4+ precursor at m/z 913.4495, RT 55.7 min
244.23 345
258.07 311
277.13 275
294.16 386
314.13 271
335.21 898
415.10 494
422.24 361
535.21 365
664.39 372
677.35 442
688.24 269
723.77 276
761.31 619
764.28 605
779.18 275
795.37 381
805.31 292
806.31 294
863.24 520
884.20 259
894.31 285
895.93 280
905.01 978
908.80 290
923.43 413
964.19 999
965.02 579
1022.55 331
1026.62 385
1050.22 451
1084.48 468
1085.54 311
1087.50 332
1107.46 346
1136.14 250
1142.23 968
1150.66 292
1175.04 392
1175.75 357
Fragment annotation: y_2 at 335.21; b_7 at 761.31; y_6 at 764.28; y_25^3+ at 964.19; y_29^3+ at 1087.50; y_9 at 1107.46; y_30^3+ at 1142.23; y_31^3+ at 1175.04
Candidates, best first:
#1 KVYLAADPDREGEAIAWHLAHSLDLDLNSDC[Carbamidomethyl]R	90%
Elemental formula: C158H244N46O52S
Theoretical neutral mass: 3649.7583 Da
Error: +2.9 ppm
Explained intensity: 30%
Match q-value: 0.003
Measured neutral mass: 3649.769 Da

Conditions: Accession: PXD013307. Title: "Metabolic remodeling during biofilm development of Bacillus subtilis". The sample under study is from Bacillus subtilis subsp. subtilis NCIB 3610 = ATCC 6051 = DSM 10. Conditions of this sample: strain: NCIB 3610; material: pellicle biofilm cells; time: 28 h. Proteolysis was carried out with trypsin. Precursor fragmentation: HCD. Fragment m/z values are accurate only to about 0.5.